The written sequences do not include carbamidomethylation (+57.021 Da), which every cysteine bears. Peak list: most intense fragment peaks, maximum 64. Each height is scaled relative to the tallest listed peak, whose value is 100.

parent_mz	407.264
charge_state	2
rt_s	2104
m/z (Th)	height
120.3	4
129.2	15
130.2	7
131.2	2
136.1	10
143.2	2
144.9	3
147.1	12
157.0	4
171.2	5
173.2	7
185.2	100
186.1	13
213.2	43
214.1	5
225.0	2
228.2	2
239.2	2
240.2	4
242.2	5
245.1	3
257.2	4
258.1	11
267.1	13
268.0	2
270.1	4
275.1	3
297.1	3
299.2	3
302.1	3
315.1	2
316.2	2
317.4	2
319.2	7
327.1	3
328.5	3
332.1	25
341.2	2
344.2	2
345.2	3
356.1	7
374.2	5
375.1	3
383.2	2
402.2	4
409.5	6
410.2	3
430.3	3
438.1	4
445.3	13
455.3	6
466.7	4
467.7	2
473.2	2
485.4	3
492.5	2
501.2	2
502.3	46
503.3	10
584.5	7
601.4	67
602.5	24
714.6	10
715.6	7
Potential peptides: {"VLVGLGQK": "firm, 99%"}
Theoretical neutral mass: 812.5120 Da; Explained intensity: 64%; Bond coverage: 6 of 7; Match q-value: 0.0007; Source protein: Phosphatidylserine decarboxylase proenzyme (psd, A0AAX3WEI2); Residues whose order the peaks leave open: G6-Q7
Explained peaks: 185.2 a2, 601.4 y6, 502.3 y5, 213.2 b2, 332.1 y3, 602.5 y6 13C, 129.2 y1-H2O, 445.3 y4, 147.1 y1, 258.1 y2-NH3, 503.3 y5 13C, 714.6 y7, 257.2 y2-H2O

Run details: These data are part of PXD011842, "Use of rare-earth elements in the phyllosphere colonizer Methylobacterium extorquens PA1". The material is from Methylorubrum extorquens PA1. The sample: strain: PA1; material: bacterial cells. Proteins were cut into peptides with trypsin. Instrument: Orbitrap Fusion; fragmentation: HCD. Expect fragment mass errors of up to 0.5 m/z.